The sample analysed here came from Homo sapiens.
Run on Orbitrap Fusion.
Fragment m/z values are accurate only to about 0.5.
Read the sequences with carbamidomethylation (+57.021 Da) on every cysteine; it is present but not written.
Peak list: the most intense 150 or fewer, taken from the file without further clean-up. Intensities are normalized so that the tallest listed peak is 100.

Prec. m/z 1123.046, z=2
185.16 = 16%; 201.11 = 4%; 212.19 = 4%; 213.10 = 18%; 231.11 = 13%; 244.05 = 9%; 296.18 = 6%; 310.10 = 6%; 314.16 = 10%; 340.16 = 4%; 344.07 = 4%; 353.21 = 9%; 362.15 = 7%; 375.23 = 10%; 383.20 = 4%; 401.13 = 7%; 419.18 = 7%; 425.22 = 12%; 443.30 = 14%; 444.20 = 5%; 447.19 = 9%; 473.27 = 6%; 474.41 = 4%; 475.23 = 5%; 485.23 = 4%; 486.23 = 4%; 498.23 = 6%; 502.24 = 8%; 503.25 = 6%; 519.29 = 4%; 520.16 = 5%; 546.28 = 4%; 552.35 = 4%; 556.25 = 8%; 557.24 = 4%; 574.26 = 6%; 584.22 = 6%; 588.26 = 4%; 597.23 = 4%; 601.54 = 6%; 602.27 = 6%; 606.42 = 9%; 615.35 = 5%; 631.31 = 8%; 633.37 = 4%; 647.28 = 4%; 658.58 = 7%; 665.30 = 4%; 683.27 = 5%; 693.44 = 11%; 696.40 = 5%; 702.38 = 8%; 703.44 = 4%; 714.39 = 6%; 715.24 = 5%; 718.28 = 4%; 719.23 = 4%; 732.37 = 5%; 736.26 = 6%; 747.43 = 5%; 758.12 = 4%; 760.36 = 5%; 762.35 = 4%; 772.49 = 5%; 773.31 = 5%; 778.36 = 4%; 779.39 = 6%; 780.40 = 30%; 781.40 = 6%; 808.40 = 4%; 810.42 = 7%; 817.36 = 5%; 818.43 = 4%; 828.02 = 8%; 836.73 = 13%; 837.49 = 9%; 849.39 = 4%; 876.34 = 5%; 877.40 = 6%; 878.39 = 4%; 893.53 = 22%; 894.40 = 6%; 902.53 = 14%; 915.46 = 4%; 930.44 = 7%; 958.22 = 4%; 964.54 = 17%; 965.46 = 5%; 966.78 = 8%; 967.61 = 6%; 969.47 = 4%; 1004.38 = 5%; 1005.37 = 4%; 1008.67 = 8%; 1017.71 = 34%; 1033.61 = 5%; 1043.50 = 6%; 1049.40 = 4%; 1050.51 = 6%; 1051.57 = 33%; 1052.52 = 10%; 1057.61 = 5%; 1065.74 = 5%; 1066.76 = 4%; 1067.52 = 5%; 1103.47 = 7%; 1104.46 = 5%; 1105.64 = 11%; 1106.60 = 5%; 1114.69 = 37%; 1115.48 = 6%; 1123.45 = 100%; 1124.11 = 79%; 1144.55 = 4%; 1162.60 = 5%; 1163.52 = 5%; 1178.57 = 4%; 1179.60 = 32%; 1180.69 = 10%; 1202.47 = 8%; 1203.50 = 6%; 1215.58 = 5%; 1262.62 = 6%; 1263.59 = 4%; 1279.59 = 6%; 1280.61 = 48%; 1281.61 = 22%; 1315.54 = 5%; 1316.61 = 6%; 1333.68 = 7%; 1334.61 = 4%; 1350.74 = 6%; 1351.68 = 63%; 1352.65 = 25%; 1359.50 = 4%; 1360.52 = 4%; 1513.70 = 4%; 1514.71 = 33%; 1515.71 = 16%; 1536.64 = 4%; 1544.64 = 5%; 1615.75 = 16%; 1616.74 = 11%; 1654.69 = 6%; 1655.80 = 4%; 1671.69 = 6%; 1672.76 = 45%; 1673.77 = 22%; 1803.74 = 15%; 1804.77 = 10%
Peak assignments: y2 +GK(+8.01) = 212.19, y3 +Y = 375.23, y5 +AQ = 574.26, y6 +G = 631.31, y7 +A = 702.38, y8 +D = 817.36, y9 +L = 930.44, y10 +I = 1043.50, y20²⁺ = 1065.74, b3 +DGH = 310.10, b4 +H = 447.19, b5 +H = 584.22, b6 +Y = 747.43, b7 +E = 876.34, b9 +GA = 1004.38, b10 +V = 1103.47, b11 +V = 1202.47, b12 +I = 1315.54, b16 = 1671.69, b19²⁺ +AQY = 1017.71, y4-H2O = 485.23, b8-H2O = 915.46, a4 = 419.18, a5 or y5-H2O = 556.25, y7 13C = 703.44, b9 13C = 1005.37, b10 13C = 1104.46, b11 13C = 1203.50
Candidate: DGHHHYEGAVVILDAGAQYGK(+8.01)
Match probability: 99%
Elemental formula: C93[13C]6H145N27[15N]2O31
Calculated mass: 2244.0803 Da
Organism: Homo sapiens
Order not fixed by the main ion series: G2-H3, G8-A9, A17-Q18, G20-K21